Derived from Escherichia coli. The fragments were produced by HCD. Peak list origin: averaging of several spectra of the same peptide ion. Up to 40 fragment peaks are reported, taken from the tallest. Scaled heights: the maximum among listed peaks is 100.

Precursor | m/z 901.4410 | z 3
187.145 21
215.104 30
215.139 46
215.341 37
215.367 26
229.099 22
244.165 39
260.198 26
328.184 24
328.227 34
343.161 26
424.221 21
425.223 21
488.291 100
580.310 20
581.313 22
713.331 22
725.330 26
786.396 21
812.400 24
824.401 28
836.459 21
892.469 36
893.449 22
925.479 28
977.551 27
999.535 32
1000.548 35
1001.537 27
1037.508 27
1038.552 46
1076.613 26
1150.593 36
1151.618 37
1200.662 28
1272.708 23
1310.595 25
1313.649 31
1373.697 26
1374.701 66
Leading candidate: SALQY(ox)AASVAGLMITTEC(cam)MVTDL(ox)PK (confidence 0.60)
Explained peaks: y2 = 244.165 | y11 = 1310.595 | b14-H2O = 1374.701